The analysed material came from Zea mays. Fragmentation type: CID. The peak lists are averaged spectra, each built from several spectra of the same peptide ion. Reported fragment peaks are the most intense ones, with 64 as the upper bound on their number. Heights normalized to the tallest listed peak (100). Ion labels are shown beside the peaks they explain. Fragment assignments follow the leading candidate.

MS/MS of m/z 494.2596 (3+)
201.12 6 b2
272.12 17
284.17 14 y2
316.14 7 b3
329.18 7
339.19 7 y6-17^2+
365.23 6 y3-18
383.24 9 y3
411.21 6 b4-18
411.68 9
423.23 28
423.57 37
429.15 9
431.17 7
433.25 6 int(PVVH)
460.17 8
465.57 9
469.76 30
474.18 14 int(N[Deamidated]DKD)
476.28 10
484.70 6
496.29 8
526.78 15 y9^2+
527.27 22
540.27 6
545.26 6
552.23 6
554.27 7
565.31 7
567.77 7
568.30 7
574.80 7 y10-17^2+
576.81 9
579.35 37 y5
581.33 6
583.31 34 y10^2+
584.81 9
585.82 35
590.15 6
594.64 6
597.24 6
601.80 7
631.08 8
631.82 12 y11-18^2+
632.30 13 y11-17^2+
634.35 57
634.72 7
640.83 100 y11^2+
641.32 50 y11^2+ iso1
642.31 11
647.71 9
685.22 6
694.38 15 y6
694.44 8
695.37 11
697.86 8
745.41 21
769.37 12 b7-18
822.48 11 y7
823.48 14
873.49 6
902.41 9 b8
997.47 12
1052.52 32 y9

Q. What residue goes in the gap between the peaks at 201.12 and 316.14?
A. Taking the difference yields 115.02, in agreement with aspartate (D), residue mass 115.03.

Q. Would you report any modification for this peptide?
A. Yes, deamidation on N5.

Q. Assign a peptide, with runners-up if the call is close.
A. SIDIN[Deamidated]DKDPVVHK (very strong, 99%)